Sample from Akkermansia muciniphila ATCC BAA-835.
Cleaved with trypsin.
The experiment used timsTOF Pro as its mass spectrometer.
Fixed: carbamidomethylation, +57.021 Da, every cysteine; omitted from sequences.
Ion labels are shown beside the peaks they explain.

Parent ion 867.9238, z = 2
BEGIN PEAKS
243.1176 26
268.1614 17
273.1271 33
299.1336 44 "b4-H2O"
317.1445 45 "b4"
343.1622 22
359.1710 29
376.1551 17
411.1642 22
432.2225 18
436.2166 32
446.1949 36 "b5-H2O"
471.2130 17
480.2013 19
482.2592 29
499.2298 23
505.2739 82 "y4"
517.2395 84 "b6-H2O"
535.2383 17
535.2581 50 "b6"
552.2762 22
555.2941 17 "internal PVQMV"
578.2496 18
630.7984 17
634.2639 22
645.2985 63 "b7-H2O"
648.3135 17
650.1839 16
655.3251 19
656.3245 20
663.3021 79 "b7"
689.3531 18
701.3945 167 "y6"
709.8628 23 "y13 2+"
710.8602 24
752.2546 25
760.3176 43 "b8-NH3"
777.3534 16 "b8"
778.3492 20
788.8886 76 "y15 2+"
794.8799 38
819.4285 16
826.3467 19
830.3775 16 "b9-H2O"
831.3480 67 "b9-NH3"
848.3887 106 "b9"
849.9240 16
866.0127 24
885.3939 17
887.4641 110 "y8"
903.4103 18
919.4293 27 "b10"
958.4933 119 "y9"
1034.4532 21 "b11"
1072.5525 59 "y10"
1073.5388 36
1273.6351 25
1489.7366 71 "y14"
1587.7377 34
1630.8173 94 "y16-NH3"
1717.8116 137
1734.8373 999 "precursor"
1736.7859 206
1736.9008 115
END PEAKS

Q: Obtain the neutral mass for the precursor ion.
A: Neutral mass: 1733.833 Da; formula: (m/z − 1.00728) × 2.

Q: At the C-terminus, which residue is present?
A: Lysine, K.

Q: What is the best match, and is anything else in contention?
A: SASAFAQNAADPVQMVK, 0.99